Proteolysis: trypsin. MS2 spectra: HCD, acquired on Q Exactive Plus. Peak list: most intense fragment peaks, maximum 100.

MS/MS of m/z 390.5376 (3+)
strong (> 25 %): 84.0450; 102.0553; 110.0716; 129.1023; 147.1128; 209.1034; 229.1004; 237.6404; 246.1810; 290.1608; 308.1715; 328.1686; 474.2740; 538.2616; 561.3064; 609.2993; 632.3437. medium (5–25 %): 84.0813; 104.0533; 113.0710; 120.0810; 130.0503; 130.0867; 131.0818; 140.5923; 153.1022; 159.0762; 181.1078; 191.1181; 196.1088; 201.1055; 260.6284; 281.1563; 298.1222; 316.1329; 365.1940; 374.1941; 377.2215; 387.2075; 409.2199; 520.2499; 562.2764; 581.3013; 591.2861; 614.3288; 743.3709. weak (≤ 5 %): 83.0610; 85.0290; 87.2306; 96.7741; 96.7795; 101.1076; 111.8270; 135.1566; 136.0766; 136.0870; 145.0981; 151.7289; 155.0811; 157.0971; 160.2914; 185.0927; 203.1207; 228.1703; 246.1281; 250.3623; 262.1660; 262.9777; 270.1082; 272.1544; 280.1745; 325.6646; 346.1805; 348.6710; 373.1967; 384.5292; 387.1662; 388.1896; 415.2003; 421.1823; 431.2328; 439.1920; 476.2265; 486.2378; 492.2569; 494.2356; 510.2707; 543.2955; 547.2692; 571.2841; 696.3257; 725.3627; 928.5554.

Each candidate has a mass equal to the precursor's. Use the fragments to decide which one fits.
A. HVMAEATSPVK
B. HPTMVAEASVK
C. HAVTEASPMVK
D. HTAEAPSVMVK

C; HAVTEASPMVK. Series b and y, matched ions: 2 for A, 2 for B, 15 for C and 4 for D.

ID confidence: 0.99
Labelled peaks: y4 474.27 | b2 209.10 | immonium E 102.06 | b5 538.26 | y2 246.18 | y4++ 237.64 | immonium E-H2O 84.05 | internal PM 229.10 | y5 561.31 | immonium H 110.07 | b6 609.30 | b3 308.17 | b3-H2O 290.16 | y1 147.11 | y6 632.34 | y1-H2O 129.10 | internal PMV 328.17 | y3 377.22 | b4 409.22 | immonium K-NH3 84.08 | internal PM-CO 201.11 | b5-H2O 520.25 | y1-NH3 130.09 | a2 181.11 | b6-H2O 591.29 | b4-H2O++ 196.11 | immonium M 104.05 | y6-H2O 614.33 | internal SPM 316.13 | internal AS 159.08 | internal AS-CO 131.08 | y5++ 281.16 | a6 581.30 | internal SPM-H2O 298.12 | b5-H2O++ 260.63 | y7-H2O 743.37 | b8-H2O++ 388.19 | internal SPMV 415.20 | y2-H2O 228.17 | internal SP-CO 157.10 | internal ASPM 387.17 | y5-H2O 543.30 | b7 696.33 | a5 510.27 | y5-H2O++ 272.15 | b7++ 348.67 | a3 280.17 | internal SP 185.09 | immonium K 101.11